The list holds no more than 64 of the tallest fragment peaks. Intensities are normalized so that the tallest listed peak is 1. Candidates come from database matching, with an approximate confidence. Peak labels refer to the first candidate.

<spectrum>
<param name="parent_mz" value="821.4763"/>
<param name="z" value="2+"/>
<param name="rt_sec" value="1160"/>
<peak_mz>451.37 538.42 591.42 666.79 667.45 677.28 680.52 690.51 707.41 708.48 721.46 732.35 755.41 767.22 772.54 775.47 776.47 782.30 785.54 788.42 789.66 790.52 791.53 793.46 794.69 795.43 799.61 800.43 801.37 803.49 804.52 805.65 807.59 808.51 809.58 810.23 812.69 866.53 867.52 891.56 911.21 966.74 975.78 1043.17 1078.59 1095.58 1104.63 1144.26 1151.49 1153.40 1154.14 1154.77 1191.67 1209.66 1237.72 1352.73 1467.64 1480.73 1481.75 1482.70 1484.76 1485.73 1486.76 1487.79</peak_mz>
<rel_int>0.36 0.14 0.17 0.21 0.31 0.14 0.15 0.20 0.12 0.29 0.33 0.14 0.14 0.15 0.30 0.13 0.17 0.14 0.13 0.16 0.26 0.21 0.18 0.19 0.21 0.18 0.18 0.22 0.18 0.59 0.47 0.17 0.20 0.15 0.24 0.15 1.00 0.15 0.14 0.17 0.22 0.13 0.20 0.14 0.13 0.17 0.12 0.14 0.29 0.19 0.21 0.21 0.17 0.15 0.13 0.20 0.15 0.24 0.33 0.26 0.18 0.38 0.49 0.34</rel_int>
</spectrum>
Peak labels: 451.37 -> y1 +K(+304.21), 538.42 -> y2 +S, 667.45 -> y3 +E, 1078.59 -> y7, 1209.66 -> y8 +M, 677.28 -> b3 +(+304.21)-QMI, 1104.63 -> b7, 1191.67 -> b8 +S, 721.46 -> y4-NH3, 812.69 -> precursor-H2O(2+)
Proposed peptide: (+304.21)-QMINLAESK(+304.21) (very strong)
Modifications: a TMTpro tag on the N-terminus and a TMTpro tag on K9
Precursor error: -2.2 ppm
Matched intensity: 20%
Cleavages seen: 6 of 8

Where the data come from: Sample origin: Homo sapiens. Sample conditions: strain: HEK293T; material: cultured cells; extract: AHA-labelled newly synthesized proteins, streptavidin enrichment. The digesting enzyme was trypsin. Fragmentation: CID; instrument: Orbitrap Fusion Lumos. The fragment scans are low resolution (about ±0.5 m/z).